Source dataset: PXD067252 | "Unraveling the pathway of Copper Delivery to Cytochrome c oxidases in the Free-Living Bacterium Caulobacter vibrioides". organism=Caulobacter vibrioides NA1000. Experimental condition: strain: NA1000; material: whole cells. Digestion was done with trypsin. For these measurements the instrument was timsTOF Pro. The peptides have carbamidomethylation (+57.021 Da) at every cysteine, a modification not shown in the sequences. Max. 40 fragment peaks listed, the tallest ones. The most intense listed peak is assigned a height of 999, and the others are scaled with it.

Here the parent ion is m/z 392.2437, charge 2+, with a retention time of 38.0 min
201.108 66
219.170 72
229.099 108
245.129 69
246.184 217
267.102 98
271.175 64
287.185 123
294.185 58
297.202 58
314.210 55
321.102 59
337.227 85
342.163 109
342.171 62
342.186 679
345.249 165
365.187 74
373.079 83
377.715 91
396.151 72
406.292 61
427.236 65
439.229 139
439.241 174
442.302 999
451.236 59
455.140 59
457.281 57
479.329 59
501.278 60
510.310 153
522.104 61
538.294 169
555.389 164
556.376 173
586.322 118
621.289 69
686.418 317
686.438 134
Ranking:
1. PMLPVVK, 0.95
Molecular formula: C37H66N8O8S | Mass error: +0.5 ppm | Matched intensity: 52% | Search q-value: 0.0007 | Protein: Protoheme IX farnesyltransferase (ctaB, Q9A301) | Location: 210-216 | Precursor neutral mass: 782.473 Da | Peptide ends: one end was not made by the enzyme | Order not fixed by the main ion series: V6-K7
Fragment annotation: 201.108 -> a2, 229.099 -> b2, 246.184 -> y2, 342.186 -> b3, 345.249 -> y3, 439.241 -> b4, 442.302 -> y4, 555.389 -> y5, 686.418 -> y6